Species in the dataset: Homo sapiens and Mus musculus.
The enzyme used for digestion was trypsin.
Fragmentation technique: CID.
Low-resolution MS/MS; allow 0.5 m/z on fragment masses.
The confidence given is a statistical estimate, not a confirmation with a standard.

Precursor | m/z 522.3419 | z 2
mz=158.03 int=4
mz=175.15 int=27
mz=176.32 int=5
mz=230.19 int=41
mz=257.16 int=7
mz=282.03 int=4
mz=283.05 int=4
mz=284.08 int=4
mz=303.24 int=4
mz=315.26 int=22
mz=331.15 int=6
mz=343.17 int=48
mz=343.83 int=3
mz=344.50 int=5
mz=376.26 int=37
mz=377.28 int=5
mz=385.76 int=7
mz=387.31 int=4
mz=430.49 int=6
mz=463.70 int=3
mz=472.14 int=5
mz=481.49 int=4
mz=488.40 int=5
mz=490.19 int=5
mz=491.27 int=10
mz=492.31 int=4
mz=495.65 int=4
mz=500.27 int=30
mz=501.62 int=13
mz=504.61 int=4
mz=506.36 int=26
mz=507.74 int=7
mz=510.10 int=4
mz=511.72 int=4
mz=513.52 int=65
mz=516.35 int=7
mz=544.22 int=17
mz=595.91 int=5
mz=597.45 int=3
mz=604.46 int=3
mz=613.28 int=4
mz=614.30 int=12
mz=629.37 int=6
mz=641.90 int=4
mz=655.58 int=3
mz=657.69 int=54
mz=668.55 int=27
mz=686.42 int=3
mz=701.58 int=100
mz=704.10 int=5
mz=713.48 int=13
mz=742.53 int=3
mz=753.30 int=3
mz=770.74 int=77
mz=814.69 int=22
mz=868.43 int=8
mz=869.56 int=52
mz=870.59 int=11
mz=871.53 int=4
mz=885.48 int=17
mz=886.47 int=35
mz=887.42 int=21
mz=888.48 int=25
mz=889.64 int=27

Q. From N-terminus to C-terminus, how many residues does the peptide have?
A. The peptide is 7 residues long.

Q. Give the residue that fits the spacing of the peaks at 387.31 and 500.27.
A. They sit 112.96 apart, and that matches leucine or isoleucine (L/I) (residue mass 113.08).

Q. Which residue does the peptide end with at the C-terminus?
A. Arginine, R.

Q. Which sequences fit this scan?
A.
#1 (+229.16)-TVNLLVR	0.99

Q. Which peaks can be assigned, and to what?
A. {"770.74": "b_5", "513.52": "prec-H2O++", "869.56": "b_6", "500.27": "y_4", "175.15": "y_1", "544.22": "b_3", "713.48": "y_6", "614.30": "y_5", "870.59": "b_6 iso1", "257.16": "y_2-NH3", "516.35": "a_3", "331.15": "b_1", "430.49": "b_2", "387.31": "y_3", "158.03": "y_1-NH3", "303.24": "a_1", "597.45": "y_5-NH3", "742.53": "a_5"}